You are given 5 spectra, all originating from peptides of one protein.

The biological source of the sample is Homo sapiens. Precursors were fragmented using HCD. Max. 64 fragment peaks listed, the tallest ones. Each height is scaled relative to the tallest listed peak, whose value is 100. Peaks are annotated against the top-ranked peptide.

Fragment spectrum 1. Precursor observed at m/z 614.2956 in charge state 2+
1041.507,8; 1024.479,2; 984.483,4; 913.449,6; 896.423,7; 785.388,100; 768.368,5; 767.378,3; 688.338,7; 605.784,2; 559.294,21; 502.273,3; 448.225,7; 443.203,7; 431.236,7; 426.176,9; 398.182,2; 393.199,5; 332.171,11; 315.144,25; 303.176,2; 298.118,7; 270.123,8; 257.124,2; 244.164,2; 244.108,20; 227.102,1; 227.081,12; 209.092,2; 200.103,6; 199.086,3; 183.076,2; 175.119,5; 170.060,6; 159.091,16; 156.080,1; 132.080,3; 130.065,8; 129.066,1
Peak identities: 129.066 -> GA internal, 159.091 -> imm. W, 175.119 -> y1, 200.103 -> AQ internal, 209.092 -> PE-H2O internal, 227.102 -> PE internal, 244.108 -> b2, 257.124 -> GAQ internal, 303.176 -> y2, 315.144 -> b3, 393.199 -> y8++, 426.176 -> b4-NH3, 431.236 -> y4, 443.203 -> b4, 448.225 -> y9-H2O++, 502.273 -> y5, 559.294 -> y6, 605.784 -> p-NH3++, 688.338 -> y7, 767.378 -> y8-H2O, 768.368 -> y8-NH3, 785.388 -> y8, 896.423 -> y9-NH3, 913.449 -> y9, 984.483 -> y10, 1024.479 -> y11-NH3, 1041.507 -> y11
ID: WGAQPEGAGAQR
ID confidence: near certain, 99%
Not ruled out: n/a

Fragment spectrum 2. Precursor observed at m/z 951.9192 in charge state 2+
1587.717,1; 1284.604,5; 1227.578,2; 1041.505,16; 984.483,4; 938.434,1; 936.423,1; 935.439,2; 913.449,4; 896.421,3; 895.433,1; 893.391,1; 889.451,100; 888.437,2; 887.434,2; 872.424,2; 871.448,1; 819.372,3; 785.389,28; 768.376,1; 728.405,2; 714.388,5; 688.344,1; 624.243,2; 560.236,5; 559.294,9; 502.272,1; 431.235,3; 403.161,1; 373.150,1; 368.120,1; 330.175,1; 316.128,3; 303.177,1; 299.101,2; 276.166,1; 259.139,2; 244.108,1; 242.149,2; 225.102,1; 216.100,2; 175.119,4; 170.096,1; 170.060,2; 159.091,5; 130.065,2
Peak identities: 159.091 -> imm. W, 175.119 -> y1, 303.177 -> y2, 316.128 -> b2, 373.150 -> EGW internal, 403.161 -> b3, 431.235 -> y4, 502.272 -> y5, 559.294 -> y6, 785.389 -> y8, 895.433 -> y9-H2O, 896.421 -> y9-NH3, 913.449 -> y9, 984.483 -> y10, 1041.505 -> y11, 1227.578 -> y12, 1284.604 -> y13, 1587.717 -> y16
ID: WESSEGWGAQPEGAGAQR
ID confidence: near certain, 99%
Not ruled out: n/a

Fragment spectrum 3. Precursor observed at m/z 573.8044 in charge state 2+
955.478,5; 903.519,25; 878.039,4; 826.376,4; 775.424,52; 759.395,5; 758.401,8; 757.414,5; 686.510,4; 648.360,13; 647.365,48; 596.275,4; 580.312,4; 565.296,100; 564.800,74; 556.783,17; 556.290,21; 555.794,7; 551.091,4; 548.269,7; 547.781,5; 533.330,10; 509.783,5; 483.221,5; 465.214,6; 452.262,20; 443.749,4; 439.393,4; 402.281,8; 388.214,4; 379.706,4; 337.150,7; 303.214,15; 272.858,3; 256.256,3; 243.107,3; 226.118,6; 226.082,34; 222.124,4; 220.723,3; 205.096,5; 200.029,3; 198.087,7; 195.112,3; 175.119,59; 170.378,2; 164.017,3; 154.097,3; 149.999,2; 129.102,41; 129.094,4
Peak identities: 175.119 -> y1, 226.082 -> b2-H2O, 243.107 -> QN internal, 303.214 -> y2, 379.706 -> y6-NH3++, 388.214 -> y6++, 402.281 -> y3, 443.749 -> y7-NH3++, 452.262 -> y7++, 483.221 -> b4-NH3, 564.800 -> p-H2O++, 565.296 -> p-NH3++, 596.275 -> b5-H2O, 647.365 -> y5, 758.401 -> y6-NH3, 775.424 -> y6, 903.519 -> y7
ID: QDKQNMVKR
ID confidence: near certain, 99%
Not ruled out: n/a

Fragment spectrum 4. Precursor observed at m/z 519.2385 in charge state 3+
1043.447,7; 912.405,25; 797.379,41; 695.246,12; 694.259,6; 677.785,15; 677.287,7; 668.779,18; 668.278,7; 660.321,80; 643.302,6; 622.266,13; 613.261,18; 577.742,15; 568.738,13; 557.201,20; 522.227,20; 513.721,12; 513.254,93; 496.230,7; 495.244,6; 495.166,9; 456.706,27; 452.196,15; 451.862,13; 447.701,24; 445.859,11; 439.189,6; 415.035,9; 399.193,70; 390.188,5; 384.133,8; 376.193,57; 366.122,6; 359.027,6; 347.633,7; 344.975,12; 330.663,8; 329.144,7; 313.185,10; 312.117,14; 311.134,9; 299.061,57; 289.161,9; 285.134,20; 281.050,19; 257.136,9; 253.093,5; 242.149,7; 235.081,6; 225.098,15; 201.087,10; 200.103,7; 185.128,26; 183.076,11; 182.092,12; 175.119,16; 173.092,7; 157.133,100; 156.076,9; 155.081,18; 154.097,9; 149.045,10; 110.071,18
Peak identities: 110.071 -> imm. H, 157.133 -> a2, 173.092 -> AE-CO internal, 175.119 -> y1, 183.076 -> AE-H2O internal, 185.128 -> b2, 200.103 -> QA internal, 201.087 -> AE internal, 225.098 -> HS internal, 242.149 -> LQ internal, 253.093 -> N(+0.98)H internal, 285.134 -> HF internal, 289.161 -> y2, 311.134 -> QAE-H2O internal, 313.185 -> b3, 329.144 -> QAE internal, 330.663 -> y5++, 376.193 -> y3, 384.133 -> MN(+0.98)H internal, 390.188 -> y6-H2O++, 399.193 -> y6++, 447.701 -> y7-H2O++, 456.706 -> y7++, 495.244 -> y4-H2O, 513.254 -> y4, 513.721 -> b9-NH3++, 577.742 -> y9-H2O++, 613.261 -> y10-H2O++, 622.266 -> y10++, 660.321 -> y5, 677.287 -> y11-H2O++, 677.785 -> y11-NH3++, 797.379 -> y6, 912.405 -> y7
ID: ALQAEMN(+0.98)HFHSNR
ID confidence: near certain, 99%
Not ruled out: n/a

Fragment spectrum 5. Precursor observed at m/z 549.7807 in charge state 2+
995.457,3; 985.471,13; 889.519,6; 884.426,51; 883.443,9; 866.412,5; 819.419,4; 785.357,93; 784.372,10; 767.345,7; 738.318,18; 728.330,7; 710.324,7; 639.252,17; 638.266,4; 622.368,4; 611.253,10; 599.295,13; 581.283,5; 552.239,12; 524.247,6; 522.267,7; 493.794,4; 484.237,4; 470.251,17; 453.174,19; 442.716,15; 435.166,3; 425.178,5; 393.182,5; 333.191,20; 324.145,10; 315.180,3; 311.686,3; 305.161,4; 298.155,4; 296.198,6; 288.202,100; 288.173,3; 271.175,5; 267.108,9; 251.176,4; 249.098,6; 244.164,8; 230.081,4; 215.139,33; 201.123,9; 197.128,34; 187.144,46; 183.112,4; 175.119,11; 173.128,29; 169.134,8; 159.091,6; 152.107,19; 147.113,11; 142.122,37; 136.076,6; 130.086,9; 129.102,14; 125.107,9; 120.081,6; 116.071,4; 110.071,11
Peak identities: 110.071 -> imm. H, 129.102 -> y1-H2O, 130.086 -> y1-NH3, 147.113 -> y1, 159.091 -> imm. W, 173.128 -> TV-CO internal, 183.112 -> TV-H2O internal, 187.144 -> a2, 197.128 -> b2-H2O, 201.123 -> TV internal, 215.139 -> b2, 249.098 -> EH-H2O internal, 267.108 -> EH internal, 296.198 -> b3-H2O, 315.180 -> y2-H2O, 324.145 -> HW internal, 333.191 -> y2, 393.182 -> y6++, 442.716 -> y7++, 453.174 -> GQ(+0.98)EH internal, 470.251 -> y3, 484.237 -> y8-H2O++, 581.283 -> y4-H2O, 599.295 -> y4, 710.324 -> y5-H2O, 728.330 -> y5, 767.345 -> y6-H2O, 785.357 -> y6, 866.412 -> y7-H2O, 884.426 -> y7, 985.471 -> y8
ID: LTVGQ(+0.98)EHWK
ID confidence: near certain, 99%
Not ruled out: n/a

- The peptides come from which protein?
  Sorting nexin-9 (SNX9, Q9Y5X1).

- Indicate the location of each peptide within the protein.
  WESSEGWGAQPEGAGAQR (119-136), WGAQPEGAGAQR (125-136), LTVGQEHWK (417-425), QDKQNMVKR (532-540), ALQAEMNHFHSNR (547-559).

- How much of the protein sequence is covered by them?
  49 of its 595 residues (8%).